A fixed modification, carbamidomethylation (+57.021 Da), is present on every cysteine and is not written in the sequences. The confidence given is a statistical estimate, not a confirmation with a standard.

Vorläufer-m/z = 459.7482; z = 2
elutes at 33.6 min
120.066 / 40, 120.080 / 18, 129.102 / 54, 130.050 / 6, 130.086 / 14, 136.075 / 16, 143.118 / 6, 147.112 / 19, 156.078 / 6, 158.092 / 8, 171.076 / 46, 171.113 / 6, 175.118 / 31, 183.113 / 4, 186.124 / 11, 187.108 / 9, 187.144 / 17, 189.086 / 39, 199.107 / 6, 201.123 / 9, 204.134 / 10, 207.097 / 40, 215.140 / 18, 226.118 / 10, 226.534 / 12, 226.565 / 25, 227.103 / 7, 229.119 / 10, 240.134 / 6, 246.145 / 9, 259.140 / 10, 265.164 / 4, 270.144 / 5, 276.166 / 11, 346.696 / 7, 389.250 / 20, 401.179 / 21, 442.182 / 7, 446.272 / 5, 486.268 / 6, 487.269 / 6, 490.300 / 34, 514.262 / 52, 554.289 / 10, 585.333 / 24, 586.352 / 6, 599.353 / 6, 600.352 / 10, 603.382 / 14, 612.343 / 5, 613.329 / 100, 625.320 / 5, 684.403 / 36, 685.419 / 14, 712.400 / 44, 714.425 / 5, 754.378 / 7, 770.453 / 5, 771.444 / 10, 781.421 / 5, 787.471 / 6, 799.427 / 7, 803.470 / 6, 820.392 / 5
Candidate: REDLVVST
P(correct): 0.98
PTMs: none
Theoretical neutral mass: 917.4818 Da
Error: +0.0 ppm
Matched intensity: 40%
Backbone bonds with an ion: 5 of 7
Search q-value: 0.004
Source protein: Aldo/keto reductase (CBS1_02535, A0ABX5QQV1)
Position in protein: 72-79
Neutral mass: 917.482 Da
Specificity: one end was not made by the enzyme
Order not shown by the fragments: R1-D3
Marked peaks:
y_1 120.066
y_2 207.097
b_3 401.179
b_4 514.262
b_5 613.329
b_6 712.400
b_7 799.427
y_2-H2O 189.086
b_7-H2O 781.421
a_4 486.268
a_5 585.333
a_6 684.403

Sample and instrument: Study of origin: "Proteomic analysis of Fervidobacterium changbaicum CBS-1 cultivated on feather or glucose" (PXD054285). Biological source: Fervidobacterium changbaicum. Experimental condition: strain: CBS-1; genome: CP026721. The protease used was trypsin. MS used: Orbitrap Exploris 480.